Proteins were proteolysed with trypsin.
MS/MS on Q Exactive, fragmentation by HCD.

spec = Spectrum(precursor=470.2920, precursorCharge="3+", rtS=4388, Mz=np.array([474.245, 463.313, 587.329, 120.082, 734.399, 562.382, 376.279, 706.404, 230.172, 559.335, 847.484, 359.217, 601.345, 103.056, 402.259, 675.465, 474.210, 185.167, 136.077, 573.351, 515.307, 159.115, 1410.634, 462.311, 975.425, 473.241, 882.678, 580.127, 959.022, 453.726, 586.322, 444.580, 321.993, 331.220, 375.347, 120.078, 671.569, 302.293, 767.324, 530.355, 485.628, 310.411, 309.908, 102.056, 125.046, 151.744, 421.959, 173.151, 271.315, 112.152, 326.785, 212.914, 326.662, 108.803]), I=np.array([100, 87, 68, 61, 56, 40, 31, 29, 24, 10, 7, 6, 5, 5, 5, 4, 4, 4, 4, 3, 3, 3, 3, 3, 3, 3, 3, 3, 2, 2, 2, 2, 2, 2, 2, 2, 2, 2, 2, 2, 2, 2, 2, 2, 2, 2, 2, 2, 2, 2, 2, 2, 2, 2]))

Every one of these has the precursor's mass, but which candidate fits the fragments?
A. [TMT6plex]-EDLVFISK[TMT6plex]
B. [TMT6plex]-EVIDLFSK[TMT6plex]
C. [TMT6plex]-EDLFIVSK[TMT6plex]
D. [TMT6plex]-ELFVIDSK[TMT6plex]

Which one? C, [TMT6plex]-EDLFIVSK[TMT6plex]. The b and y ions that match come to 5 for A, 3 for B, 9 for C and 3 for D.

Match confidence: 99%
Peak labels: 474.245: b2+; 463.313: y2+; 587.329: b3+; 120.082: F immonium; 734.399: b4+; 562.382: y3+; 376.279: y1+; 706.404: a4+; 230.172: whole tag; 559.335: a3+; 847.484: b5+; 359.217: b1+; 675.465: y4+; 331.220: a1+; 102.056: E immonium